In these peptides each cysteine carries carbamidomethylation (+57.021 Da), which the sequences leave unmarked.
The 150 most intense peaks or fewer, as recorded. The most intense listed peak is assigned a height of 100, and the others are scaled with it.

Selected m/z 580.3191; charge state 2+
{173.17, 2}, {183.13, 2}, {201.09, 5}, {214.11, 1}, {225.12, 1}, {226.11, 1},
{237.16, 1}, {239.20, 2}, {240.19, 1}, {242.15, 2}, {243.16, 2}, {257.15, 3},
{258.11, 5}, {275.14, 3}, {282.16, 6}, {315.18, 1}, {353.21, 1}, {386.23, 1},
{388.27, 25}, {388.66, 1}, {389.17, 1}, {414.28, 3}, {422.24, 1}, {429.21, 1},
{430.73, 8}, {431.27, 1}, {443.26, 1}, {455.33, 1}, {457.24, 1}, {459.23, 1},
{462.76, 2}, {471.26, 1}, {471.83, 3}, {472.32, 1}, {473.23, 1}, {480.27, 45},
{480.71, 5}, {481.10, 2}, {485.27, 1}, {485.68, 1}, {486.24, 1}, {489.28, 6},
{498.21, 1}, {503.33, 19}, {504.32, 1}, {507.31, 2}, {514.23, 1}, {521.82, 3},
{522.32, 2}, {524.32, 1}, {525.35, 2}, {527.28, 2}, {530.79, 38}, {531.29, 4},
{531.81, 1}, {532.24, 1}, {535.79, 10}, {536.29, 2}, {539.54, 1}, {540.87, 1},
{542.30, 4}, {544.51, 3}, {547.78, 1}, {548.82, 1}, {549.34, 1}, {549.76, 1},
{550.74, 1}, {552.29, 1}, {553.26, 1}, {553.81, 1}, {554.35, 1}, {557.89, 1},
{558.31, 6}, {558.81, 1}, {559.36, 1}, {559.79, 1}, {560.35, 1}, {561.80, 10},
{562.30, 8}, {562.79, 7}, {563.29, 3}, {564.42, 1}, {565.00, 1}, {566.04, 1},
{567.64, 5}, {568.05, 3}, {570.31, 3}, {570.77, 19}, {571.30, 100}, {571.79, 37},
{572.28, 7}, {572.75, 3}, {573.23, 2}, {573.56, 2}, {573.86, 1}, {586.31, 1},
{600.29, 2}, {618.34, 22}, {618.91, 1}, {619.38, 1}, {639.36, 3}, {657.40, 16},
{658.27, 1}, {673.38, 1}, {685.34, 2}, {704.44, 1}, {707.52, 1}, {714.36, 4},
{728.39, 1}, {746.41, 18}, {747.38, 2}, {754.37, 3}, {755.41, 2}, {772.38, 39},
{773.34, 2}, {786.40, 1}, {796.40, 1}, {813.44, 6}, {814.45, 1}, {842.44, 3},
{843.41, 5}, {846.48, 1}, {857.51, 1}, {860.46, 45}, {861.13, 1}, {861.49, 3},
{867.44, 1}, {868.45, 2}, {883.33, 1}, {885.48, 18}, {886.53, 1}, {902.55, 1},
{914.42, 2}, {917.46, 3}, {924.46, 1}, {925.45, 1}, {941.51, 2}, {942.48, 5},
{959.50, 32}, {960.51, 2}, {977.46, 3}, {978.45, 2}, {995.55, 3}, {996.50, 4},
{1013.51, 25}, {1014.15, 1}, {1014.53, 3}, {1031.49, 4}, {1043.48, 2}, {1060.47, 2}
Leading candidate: VTVNKDDIQK (confidence 99%)
Formula: C49H86N14O18; Theoretical neutral mass: 1158.6245 Da; Explained intensity: 65%; Backbone bonds with an ion: 9 of 9; Residues the ladder does not order: none
Peak labels:
* 173.17 = a2
* 183.13 = b2-H2O
* 201.09 = b2
* 257.15 = y2-H2O
* 258.11 = y2-NH3
* 275.14 = y2
* 282.16 = b3-H2O
* 388.27 = y3
* 414.28 = b4
* 430.73 = y7++
* 480.27 = y8++
* 503.33 = y4
* 504.32 = y4 isotope
* 525.35 = b5-NH3
* 530.79 = y9++
* 542.30 = b5
* 571.30 = precursor-H2O++
* 600.29 = y5-H2O
* 618.34 = y5
* 639.36 = b6-H2O
* 657.40 = b6
* 658.27 = b6 isotope
* 746.41 = y6
* 747.38 = y6 isotope
* 754.37 = b7-H2O
* 772.38 = b7
* 773.34 = b7 isotope
* 842.44 = y7-H2O
* 843.41 = y7-NH3
* 860.46 = y7
* 885.48 = b8
* 886.53 = b8 isotope
* 942.48 = y8-NH3
* 959.50 = y8
* 960.51 = y8 isotope
* 995.55 = b9-H2O
* 996.50 = b9-NH3
* 1013.51 = b9

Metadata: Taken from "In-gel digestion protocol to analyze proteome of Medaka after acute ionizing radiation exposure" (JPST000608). Adult wild-type Medaka were either sham-exposed or acutely exposed to 0.5 Gy of caesium-137 gamma radiation, then dissected 24 h later into carcasses, organs and intestines. Tissue proteomes were compared by SDS-PAGE lane fractionation, in-gel tryptic digestion and LC-MS/MS to find radiation-responsive proteins. Cleaved with trypsin. Low-resolution MS/MS; allow 0.5 m/z on fragment masses.